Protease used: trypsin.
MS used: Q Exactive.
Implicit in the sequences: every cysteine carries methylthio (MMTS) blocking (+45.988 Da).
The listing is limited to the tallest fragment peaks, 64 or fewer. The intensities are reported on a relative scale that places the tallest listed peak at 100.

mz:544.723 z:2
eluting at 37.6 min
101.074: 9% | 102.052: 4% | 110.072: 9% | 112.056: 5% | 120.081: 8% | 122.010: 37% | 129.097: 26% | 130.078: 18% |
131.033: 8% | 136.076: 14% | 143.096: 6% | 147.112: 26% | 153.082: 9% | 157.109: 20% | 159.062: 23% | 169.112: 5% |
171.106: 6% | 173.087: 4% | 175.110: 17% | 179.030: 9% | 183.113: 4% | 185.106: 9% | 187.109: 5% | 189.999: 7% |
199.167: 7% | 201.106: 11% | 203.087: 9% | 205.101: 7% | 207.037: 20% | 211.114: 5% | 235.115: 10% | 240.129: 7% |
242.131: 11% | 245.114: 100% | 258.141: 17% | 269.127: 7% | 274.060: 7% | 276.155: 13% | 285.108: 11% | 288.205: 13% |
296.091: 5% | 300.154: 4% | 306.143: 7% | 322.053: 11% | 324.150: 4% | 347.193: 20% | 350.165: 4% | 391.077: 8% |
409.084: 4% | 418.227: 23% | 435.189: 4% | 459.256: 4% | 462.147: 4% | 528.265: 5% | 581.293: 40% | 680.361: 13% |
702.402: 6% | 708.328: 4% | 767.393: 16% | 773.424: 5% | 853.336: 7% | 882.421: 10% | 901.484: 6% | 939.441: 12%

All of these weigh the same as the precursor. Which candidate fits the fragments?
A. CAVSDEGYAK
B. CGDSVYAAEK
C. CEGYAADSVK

CGDSVYAAEK, listed as B. The b and y ions that match come to 2 for A, 11 for B and 2 for C.

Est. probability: 0.99
Ion assignments: 122.01 -> a1, 136.08 -> imm(Y), 147.11 -> y1, 179.03 -> a2, 276.16 -> y2, 306.14 -> YAA internal, 322.05 -> b3, 347.19 -> y3, 391.08 -> b4-H2O, 409.08 -> b4, 418.23 -> y4, 435.19 -> YAAE internal, 581.29 -> y5, 680.36 -> y6, 767.39 -> y7, 882.42 -> y8, 939.44 -> y9